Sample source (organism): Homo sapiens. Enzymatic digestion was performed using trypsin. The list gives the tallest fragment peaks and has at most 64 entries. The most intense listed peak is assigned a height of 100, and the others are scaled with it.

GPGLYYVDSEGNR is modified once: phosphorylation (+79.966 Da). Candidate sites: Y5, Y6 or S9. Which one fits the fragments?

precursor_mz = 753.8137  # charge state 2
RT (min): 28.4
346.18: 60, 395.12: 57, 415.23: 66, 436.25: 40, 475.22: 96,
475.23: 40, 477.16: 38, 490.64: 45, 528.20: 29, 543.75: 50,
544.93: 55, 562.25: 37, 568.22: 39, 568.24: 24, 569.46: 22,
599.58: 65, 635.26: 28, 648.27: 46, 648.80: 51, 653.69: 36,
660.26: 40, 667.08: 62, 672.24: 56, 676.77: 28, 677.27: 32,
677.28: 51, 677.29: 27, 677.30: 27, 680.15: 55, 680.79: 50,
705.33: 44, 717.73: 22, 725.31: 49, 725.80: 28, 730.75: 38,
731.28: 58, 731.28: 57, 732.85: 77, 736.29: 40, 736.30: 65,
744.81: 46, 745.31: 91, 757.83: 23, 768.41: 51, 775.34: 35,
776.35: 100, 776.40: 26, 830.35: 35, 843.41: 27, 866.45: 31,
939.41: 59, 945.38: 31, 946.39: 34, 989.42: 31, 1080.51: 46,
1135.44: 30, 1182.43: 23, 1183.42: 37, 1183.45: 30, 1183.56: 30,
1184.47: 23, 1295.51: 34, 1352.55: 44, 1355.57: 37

The site that agrees with b(5) at 568.22 and y(8) at 939.41 is Y5 and not Y6. The signal assigned to b(6) at 731.28, y(7) at 776.35 and y(8) at 939.41 is compatible with Y5 and not with S9. The answer is Y5, corresponding to GPGLY(+79.97)YVDSEGNR.

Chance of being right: 99%
Labelled peaks:
mz,ion
346.18,y(3)
475.23,y(4)
562.25,y(5)
568.22,b(5)
648.27,y(10)++
660.26,y(6)-NH3
676.77,y(11)++
677.27,y(11)++ iso1
677.29,y(6)
725.31,y(12)++
731.28,b(6)
744.81,p-H2O++
745.31,p-NH3++
776.35,y(7)
830.35,b(7)
939.41,y(8)
945.38,b(8)
946.39,b(8) iso1
1182.43,y(9)
1295.51,y(10)
1352.55,y(11)